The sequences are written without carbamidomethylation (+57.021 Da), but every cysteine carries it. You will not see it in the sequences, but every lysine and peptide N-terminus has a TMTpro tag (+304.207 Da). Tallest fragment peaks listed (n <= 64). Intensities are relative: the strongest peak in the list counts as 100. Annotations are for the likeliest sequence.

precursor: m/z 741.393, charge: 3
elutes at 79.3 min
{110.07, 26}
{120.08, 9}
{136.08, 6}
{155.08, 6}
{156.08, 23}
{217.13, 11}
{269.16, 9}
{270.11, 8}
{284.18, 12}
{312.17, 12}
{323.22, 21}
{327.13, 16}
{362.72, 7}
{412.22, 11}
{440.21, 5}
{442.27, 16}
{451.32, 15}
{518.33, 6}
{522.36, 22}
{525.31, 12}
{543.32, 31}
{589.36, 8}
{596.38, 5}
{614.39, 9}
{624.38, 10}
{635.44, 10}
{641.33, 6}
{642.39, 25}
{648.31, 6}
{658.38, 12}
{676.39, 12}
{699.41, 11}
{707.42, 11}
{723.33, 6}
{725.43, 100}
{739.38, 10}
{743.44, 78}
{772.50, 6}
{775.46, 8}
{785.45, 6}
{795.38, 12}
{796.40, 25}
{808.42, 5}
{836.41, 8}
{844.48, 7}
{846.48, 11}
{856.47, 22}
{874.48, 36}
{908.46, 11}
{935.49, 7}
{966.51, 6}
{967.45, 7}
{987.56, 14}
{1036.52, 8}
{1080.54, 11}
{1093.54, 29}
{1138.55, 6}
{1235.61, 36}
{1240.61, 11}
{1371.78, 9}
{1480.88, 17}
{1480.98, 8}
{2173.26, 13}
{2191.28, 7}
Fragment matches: 156.08 (y1 +H), 269.16 (y2 +L), 739.38 (y6), 796.40 (y7 +G), 966.51 (y9 +GI), 1138.55 (y11 +GD), 1235.61 (y12 +P), 442.27 (b1 +H), 543.32 (b2 +T), 642.39 (b3 +V), 743.44 (b4 +T), 874.48 (b5 +M), 987.56 (b6 +I), 525.31 (b2-H2O), 624.38 (b3-H2O), 725.43 (b4-H2O), 856.47 (b5-H2O), 614.39 (a3), 846.48 (a5), 155.08 (int. PG), 270.11 (int. PGD), 327.13 (int. PGDG), 440.21 (int. PGDGI), 110.07 (immonium H)
Peptide call: HTVTMIPGDGIGPELMLH
Assignment confidence: secure
Modified residues: only the fixed ones | Formula: C92[13C]7H161N23[15N]2O28S2 | Intensity explained: 57% | Bonds covered: 12 of 17 | From protein: Isocitrate dehydrogenase [NAD] subunit gamma 1, mitochondrial (Idh3g, P41565) | Protein positions: 55-72 | Observed mass: 2221.157 Da | Specificity: one end was not made by the enzyme | Residues whose order the peaks leave open: G8-D9, G10-I11, P13-M16

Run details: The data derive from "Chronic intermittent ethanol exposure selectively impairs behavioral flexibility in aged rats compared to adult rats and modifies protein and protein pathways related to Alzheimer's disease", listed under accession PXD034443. Species sampled: Rattus norvegicus. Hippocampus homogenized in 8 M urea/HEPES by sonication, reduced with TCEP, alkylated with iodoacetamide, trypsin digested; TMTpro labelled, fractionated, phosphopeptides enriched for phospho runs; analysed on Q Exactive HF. Sample conditions: material: hippocampus; time: aged (70 weeks old at start); tmt mix: ethanol gavage and water gavage rats; fraction: 24. Digest: trypsin. MS/MS acquired on Q Exactive HF.